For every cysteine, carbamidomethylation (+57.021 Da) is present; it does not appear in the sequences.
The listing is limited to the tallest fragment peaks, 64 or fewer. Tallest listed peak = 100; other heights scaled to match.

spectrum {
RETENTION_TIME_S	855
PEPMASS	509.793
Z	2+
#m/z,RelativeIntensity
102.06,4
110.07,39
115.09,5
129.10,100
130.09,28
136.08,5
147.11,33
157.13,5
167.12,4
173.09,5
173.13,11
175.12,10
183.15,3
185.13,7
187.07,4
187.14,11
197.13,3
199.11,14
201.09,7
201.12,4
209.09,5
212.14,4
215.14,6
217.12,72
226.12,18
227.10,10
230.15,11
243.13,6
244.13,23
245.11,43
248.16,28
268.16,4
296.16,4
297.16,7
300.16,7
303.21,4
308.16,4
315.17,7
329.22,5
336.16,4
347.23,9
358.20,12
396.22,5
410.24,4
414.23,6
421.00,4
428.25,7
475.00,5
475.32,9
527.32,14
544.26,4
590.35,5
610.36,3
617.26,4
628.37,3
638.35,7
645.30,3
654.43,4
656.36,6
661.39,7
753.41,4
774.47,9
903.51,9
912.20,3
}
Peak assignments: {"y(1)-H2O+": 129.10, "a(2)+": 217.12, "b(2)+": 245.11, "y(1)+": 147.11, "y(2)+": 248.16, "y(1)-NH3+": 130.09, "DK internal": 244.13, "b(3)+": 358.20, "VT-CO internal": 173.13, "y(2)-H2O+": 230.15, "b(2)-H2O+": 227.10, "y(7)+": 774.47, "y(3)+": 347.23, "y(4)+": 475.32, "LADK internal": 428.25, "LA internal": 185.13, "LAD internal": 300.16, "y(6)+": 661.39, "ADK internal": 315.17, "ADKV internal": 414.23, "y(5)+": 590.35, "y(3)-H2O+": 329.22, "LA-CO internal": 157.13, "b(5)+": 544.26, "VT internal": 201.12, "AD internal": 187.07, "b(7)-H2O+": 753.41}
Hits:
* TE[Methyl]LADKVTK (85%)
Modified residues: methylation on E2; Protein's organism: Mus musculus; Neutral mass: 1017.571 Da; Residues the ladder does not order: T1-E2

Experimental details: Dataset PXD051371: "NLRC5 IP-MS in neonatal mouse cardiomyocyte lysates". Taxonomy: Mus musculus. Lysates immunoprecipitated with anti-NLRC5 or rabbit IgG on protein A/G magnetic beads, SDS-PAGE, digestion; nanoLC C18 60 min gradient on Easy nLC 1200, data-dependent acquisition on Q Exactive HF. For digestion, trypsin was used. MS/MS on Q Exactive HF, fragmentation by HCD.